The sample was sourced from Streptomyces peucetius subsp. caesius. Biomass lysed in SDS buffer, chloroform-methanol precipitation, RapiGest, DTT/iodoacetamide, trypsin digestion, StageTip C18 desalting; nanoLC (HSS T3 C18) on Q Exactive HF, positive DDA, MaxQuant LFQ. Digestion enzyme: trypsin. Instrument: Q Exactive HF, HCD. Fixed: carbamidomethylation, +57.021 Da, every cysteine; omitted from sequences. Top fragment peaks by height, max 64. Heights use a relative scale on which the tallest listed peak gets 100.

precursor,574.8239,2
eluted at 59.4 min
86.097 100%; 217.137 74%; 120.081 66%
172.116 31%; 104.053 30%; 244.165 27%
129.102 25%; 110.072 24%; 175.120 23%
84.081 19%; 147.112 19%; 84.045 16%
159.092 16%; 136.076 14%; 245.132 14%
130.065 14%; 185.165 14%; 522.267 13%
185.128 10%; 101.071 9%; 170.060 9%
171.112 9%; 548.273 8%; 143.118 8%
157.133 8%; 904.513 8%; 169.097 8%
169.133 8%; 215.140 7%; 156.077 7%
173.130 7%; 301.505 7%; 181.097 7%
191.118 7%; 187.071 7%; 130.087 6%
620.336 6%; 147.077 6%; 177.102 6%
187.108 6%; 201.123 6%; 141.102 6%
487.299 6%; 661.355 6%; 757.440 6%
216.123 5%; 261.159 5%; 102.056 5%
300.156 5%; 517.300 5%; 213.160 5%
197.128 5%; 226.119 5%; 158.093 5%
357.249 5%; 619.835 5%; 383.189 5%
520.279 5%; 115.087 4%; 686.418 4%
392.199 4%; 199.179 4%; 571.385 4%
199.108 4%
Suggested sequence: MLFADTLLPK [99%]
Modifications: none; Elemental formula: C54H89N11O14S; Monoisotopic mass: 1147.6311 Da; Cleavages seen: 6 of 9; Taxon: Streptomyces peucetius; Precursor neutral mass: 1147.633 Da; Order taken from the database: M1-L2, A4-D5, T6-L7
Ions assigned:
86.097 100% [L/I immonium]; 217.137 74% [a2]; 120.081 66% [F immonium]
172.116 31% [unassigned]; 104.053 30% [M immonium]; 244.165 27% [y2]
129.102 25% [y1-H2O]; 110.072 24% [unassigned]; 175.120 23% [unassigned]
84.081 19% [K-NH3 immonium]; 147.112 19% [y1]; 84.045 16% [unassigned]
159.092 16% [unassigned]; 136.076 14% [unassigned]; 245.132 14% [b2]
130.065 14% [unassigned]; 185.165 14% [unassigned]; 522.267 13% [unassigned]
185.128 10% [unassigned]; 101.071 9% [unassigned]; 170.060 9% [unassigned]
171.112 9% [unassigned]; 548.273 8% [unassigned]; 143.118 8% [unassigned]
157.133 8% [unassigned]; 904.513 8% [y8]; 169.097 8% [unassigned]
169.133 8% [unassigned]; 215.140 7% [int TL]; 156.077 7% [unassigned]
173.130 7% [unassigned]; 301.505 7% [unassigned]; 181.097 7% [unassigned]
191.118 7% [unassigned]; 187.071 7% [int AD]; 130.087 6% [y1-NH3]
620.336 6% [unassigned]; 147.077 6% [unassigned]; 177.102 6% [unassigned]
187.108 6% [unassigned]; 201.123 6% [unassigned]; 141.102 6% [unassigned]
487.299 6% [unassigned]; 661.355 6% [unassigned]; 757.440 6% [y7]
216.123 5% [unassigned]; 261.159 5% [int LF]; 102.056 5% [unassigned]
300.156 5% [unassigned]; 517.300 5% [unassigned]; 213.160 5% [unassigned]
197.128 5% [int TL-H2O]; 226.119 5% [unassigned]; 158.093 5% [unassigned]
357.249 5% [y3]; 619.835 5% [unassigned]; 383.189 5% [unassigned]
520.279 5% [unassigned]; 115.087 4% [unassigned]; 686.418 4% [unassigned]
392.199 4% [b3]; 199.179 4% [unassigned]; 571.385 4% [y5]
199.108 4% [unassigned]